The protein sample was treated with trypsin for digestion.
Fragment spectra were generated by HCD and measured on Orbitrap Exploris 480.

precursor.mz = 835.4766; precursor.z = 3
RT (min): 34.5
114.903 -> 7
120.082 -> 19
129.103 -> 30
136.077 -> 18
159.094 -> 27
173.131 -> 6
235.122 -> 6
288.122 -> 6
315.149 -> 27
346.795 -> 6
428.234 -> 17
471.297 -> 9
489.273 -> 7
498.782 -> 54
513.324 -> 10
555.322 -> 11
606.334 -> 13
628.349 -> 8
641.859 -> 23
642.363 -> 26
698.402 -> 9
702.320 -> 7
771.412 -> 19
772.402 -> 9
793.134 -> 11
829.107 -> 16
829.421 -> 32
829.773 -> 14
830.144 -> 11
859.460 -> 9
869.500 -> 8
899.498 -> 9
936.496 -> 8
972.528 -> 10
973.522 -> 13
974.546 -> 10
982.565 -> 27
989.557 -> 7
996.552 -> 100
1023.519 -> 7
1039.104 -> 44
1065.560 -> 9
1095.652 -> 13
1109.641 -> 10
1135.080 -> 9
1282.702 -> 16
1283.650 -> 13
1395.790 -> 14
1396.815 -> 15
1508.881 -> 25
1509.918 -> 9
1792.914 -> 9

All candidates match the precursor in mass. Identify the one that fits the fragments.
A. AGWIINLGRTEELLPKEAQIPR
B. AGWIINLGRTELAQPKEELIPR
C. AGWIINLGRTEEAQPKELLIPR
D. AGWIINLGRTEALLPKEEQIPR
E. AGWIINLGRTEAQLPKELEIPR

Final answer: D, AGWIINLGRTEALLPKEEQIPR. b and y ions matched to peaks: 8 for A, 10 for B, 6 for C, 19 for D and 8 for E.

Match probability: 99%
Fragment ions: 159.09 -> imm. W, 315.15 -> b(3)+, 428.23 -> b(4)+, 498.78 -> y(8)++, 513.32 -> y(4)+, 555.32 -> y(9)++, 606.33 -> b(11)++, 641.86 -> b(12)++, 642.36 -> y(5)+, 698.40 -> b(13)++, 771.41 -> y(6)+, 899.50 -> y(7)+, 982.57 -> y(17)++, 996.55 -> y(8)+, 1039.10 -> y(18)++, 1095.65 -> y(19)++, 1109.64 -> y(9)+, 1282.70 -> b(12)+, 1395.79 -> b(13)+, 1508.88 -> b(14)+